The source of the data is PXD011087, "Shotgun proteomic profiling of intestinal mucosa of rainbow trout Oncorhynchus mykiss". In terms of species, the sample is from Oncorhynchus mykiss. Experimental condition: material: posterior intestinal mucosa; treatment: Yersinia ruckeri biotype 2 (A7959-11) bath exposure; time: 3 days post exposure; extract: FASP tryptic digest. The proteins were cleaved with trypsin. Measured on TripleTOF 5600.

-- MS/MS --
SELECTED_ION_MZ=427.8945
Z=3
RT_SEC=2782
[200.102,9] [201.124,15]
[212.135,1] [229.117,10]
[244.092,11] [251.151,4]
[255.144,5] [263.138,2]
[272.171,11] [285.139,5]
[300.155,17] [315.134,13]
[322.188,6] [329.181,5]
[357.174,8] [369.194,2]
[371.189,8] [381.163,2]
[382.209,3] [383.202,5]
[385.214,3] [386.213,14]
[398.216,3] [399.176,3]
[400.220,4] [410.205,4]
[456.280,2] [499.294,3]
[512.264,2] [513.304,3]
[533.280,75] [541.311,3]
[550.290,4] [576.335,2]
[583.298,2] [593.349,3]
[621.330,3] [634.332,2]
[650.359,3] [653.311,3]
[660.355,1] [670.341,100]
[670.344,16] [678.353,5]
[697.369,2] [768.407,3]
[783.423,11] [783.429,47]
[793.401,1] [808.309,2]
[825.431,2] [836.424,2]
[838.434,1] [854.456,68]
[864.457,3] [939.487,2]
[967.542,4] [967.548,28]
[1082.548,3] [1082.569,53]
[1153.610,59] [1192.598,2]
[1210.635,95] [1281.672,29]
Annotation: 200.102 b3, 201.124 internal DI-CO, 229.117 internal DI, 244.092 internal GAD, 251.151 internal LH, 255.144 y2-NH3, 272.171 y2, 300.155 internal ADI, 315.134 b4, 322.188 internal ALH, 357.174 internal GADI, 369.194 y3-NH3, 371.189 internal ADIA, 386.213 y3, 398.216 internal LHF, 399.176 internal HFN, 410.205 b5-H2O, 512.264 internal LHFN, 533.280 y4, 653.311 y5-NH3, 670.341 y5, 783.429 y6, 854.456 y7, 967.548 y8, 1082.569 y9, 1153.610 y10, 1210.635 y11, 1281.672 prec
Best hit: AGADIALHFNPR
Confidence in the match: confident
Molecular formula: C57H88N18O16 | Backbone bonds with an ion: 10 of 11 | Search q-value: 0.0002 | Observed mass: 1280.662 Da | Order not shown by the fragments: P11-R12